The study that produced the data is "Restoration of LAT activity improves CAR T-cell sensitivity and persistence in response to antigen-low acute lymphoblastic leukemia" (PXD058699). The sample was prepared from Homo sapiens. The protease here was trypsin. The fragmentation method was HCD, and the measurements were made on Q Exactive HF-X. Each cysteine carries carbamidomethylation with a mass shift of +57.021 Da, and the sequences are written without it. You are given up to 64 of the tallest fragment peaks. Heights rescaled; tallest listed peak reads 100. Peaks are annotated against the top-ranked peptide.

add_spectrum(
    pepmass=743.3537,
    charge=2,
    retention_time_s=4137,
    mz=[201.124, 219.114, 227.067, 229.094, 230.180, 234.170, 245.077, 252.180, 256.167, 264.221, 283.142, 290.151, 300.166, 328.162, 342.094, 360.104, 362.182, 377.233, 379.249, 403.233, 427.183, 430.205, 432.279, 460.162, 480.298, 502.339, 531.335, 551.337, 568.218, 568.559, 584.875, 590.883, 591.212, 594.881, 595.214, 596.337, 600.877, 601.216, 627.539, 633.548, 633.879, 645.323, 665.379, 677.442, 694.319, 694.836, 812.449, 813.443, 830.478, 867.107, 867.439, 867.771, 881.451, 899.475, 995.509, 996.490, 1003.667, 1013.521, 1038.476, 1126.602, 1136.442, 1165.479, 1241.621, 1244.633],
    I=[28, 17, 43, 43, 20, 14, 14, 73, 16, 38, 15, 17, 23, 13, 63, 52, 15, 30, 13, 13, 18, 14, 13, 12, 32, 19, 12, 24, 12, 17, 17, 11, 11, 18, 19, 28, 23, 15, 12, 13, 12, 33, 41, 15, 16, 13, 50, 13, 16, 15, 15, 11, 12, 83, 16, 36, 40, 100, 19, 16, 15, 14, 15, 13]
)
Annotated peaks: 1013.521 = y9 | 899.475 = y8 | 342.094 = b3-18 | 360.104 = b3 | 812.449 = y7 | 227.067 = b2-18 | 665.379 = y6 | 264.221 = y2 | 996.490 = y9-17 | 480.298 = y4 | 551.337 = y5 | 1126.602 = y10 | 995.509 = y9-18 | 1241.621 = y11 | 245.077 = b2 | 379.249 = y3
Suggested sequence: EDDLNSFNATDLK(+4.03) [confident, 99%]
Modifications: a SILAC label on K13 | Formula: C62H92[2H]4N16O26 | Theoretical neutral mass: 1484.6933 Da | Bonds covered: 10 of 12 | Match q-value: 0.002 | Observed mass: 1484.693 Da | Order not fixed by the main ion series: E1-D2, L12-K13